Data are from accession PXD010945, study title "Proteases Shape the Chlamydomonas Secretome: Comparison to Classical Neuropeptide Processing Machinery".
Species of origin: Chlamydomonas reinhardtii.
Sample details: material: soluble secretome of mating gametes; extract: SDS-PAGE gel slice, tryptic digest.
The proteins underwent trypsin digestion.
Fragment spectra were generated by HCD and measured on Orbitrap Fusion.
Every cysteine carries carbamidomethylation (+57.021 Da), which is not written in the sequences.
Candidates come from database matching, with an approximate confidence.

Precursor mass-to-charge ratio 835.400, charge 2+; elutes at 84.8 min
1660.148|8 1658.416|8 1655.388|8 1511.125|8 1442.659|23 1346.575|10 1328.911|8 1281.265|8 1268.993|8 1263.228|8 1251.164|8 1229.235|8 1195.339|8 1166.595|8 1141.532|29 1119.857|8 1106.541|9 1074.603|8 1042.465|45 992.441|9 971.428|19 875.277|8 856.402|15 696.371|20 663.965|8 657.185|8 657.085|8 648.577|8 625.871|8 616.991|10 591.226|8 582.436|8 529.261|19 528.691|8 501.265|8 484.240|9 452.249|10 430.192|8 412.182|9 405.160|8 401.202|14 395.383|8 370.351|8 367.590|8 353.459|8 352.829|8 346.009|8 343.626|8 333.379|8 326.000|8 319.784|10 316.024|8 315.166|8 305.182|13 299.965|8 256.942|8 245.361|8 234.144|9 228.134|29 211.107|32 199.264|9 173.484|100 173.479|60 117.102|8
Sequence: VQSDVVADCPFFASK (confidence 99%)
Chemical formula: C74H112N18O24S
Bonds covered: 11 of 14
Protein's organism: Chlamydomonas reinhardtii
Neutral mass: 1668.785 Da
Termini: one end was not made by the enzyme
Stretches of unproven order: V1-Q2, P10-F11, S14-K15
Interpreted peaks:
ion	m/z
b2-NH3	211.11
b2	228.13
y2	234.14
y3	305.18
b3	315.17
SDVV internal	401.20
CPF internal	405.16
b4-H2O	412.18
b4	430.19
y4	452.25
a5	501.27
b5	529.26
y6	696.37
y7	856.40
y8	971.43
y9	1042.47
y10	1141.53
y13	1442.66